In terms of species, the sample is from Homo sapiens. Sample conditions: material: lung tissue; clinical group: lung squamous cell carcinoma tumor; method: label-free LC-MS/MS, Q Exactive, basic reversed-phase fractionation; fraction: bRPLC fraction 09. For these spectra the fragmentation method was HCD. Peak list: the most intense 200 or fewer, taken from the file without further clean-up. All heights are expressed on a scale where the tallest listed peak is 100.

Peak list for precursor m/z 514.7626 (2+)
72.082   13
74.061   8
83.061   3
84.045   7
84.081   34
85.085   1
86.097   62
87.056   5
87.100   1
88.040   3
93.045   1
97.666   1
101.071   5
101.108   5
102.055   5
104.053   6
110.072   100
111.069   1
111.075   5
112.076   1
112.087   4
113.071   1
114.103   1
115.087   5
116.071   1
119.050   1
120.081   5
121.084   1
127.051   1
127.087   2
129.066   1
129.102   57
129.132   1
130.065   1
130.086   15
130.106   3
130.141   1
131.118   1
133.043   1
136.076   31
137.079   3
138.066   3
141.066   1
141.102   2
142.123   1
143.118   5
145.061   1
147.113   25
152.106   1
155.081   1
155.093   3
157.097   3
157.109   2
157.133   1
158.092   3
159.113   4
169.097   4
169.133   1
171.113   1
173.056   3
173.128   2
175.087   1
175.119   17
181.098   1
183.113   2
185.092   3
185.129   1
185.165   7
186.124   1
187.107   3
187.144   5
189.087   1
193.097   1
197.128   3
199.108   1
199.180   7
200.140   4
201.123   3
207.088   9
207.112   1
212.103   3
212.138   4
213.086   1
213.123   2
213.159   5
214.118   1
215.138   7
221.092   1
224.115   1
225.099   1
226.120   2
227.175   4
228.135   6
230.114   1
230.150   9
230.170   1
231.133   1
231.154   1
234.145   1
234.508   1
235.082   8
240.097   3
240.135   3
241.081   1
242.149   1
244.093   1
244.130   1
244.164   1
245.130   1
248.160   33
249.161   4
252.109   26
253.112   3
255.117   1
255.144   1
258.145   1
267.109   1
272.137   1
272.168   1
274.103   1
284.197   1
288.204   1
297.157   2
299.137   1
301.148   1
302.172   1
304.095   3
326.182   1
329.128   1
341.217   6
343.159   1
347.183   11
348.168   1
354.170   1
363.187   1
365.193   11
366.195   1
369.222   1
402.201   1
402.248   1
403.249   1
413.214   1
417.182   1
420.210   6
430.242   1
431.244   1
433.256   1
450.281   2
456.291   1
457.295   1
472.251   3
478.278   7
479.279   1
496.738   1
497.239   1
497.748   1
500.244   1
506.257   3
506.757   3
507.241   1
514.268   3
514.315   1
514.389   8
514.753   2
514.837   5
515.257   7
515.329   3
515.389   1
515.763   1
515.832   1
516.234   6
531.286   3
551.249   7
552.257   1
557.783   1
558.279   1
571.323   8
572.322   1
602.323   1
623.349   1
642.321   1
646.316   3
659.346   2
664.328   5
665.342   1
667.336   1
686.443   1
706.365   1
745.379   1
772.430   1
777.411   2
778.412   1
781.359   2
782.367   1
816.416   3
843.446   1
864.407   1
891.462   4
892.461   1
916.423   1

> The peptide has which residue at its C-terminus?
Lysine (K)

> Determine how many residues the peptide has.
9 residues long.

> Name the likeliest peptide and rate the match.
- HNLLMGDTK 99%

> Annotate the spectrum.
74.061 is imm(T) | 84.081 is imm(K-NH3) | 85.085 is imm(K-NH3) iso1 | 86.097 is imm(L/I) | 87.056 is imm(N) | 87.100 is imm(L/I) iso1 | 88.040 is imm(D) | 101.108 is imm(K) | 104.053 is imm(M) | 110.072 is imm(H) | 111.075 is imm(H) iso1 | 129.102 is y1-H2O | 130.086 is y1-NH3 | 145.061 is GD-CO internal | 147.113 is y1 | 173.056 is GD internal | 199.180 is LL-CO internal | 200.140 is NL-CO internal | 224.115 is a2 | 227.175 is LL internal | 228.135 is NL internal | 230.150 is y2-H2O | 231.133 is y2-NH3 | 231.154 is y2-H2O iso1 | 235.082 is b2-NH3 | 245.130 is LM internal | 248.160 is y2 | 249.161 is y2 iso1 | 252.109 is b2 | 253.112 is b2 iso1 | 274.103 is GDT internal | 304.095 is MGD internal | 341.217 is NLL internal | 347.183 is b3-H2O | 348.168 is b3-NH3 | 363.187 is y3 | 365.193 is b3 | 366.195 is b3 iso1 | 402.201 is y4-H2O | 417.182 is LMGD internal | 420.210 is y4 | 450.281 is a4 | 478.278 is b4 | 479.279 is b4 iso1 | 551.249 is y5 | 552.257 is y5 iso1 | 646.316 is y6-H2O | 664.328 is y6 | 777.411 is y7 | 778.412 is y7 iso1 | 781.359 is b7 | 782.367 is b7 iso1 | 864.407 is b8-H2O | 891.462 is y8 | 892.461 is y8 iso1

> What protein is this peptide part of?
Catechol O-methyltransferase (COMT, P21964), residues 47 to 55.

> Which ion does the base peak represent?
The identity of the m/z 110.072 peak is imm(H): the immonium ion of histidine.

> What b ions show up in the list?
b2, b3, b4 and b7.